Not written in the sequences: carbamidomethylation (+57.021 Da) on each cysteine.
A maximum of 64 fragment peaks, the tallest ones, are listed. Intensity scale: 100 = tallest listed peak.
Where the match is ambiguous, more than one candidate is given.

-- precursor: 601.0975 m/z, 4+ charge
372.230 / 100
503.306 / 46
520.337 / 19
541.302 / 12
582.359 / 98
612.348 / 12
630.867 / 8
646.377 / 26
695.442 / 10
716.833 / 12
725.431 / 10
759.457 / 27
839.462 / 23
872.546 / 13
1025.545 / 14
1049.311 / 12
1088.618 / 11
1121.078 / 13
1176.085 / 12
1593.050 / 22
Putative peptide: TPTQIALNWLVAQGNVIPIPGAK [good, 90%]
Modifications: none
Theoretical neutral mass: 2400.3529 Da
Intensity explained: 53%
Cleavages seen: 7 of 22
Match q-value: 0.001
Measured neutral mass: 2400.361 Da
Annotated peaks: y_4 372.23; y_6 582.36; b_8 839.46; b_9 1025.55; b_5 541.30; y_7 695.44; b_7 725.43

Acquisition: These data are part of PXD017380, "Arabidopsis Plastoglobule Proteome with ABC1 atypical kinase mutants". The material is from Arabidopsis thaliana. The digesting enzyme was trypsin. The peptides were measured on Q Exactive.